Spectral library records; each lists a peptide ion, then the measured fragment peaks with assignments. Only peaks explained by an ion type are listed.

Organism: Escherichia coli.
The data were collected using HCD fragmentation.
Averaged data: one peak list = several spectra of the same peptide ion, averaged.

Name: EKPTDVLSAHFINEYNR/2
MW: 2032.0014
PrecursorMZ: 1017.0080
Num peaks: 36
175.120 9 y_1
199.108 6 internal PT
240.135 15 b_2-H2O
296.126 9 internal PTD-H2O
314.135 16 internal PTD
413.203 24 internal PTDV
452.226 13 y_3
504.246 8 internal FINE
526.289 11 internal PTDVL
553.264 8 b_5-H2O
571.276 6 b_5
695.315 14 y_5
783.438 6 b_7
789.390 8 y_13^2
808.404 16 y_6
870.457 6 b_8
879.429 6 y_15-H2O^2
879.940 12 y_15-NH3^2
880.430 8 y_15-NH3^2 iso1
888.441 100 y_15^2
941.489 5 b_9
955.459 26 y_7
1008.002 31 p-H2O^2
1008.506 53 p-NH3^2
1075.503 6 y_8-NH3
1078.571 6 b_10
1092.525 44 y_8
1163.564 15 y_9
1164.582 8 y_9 iso1
1250.595 61 y_10
1363.677 27 y_11
1364.683 27 y_11 iso1
1462.724 16 y_12
1577.804 6 y_13
1678.824 5 y_14
1775.888 14 y_15
Assignment confidence: almost certain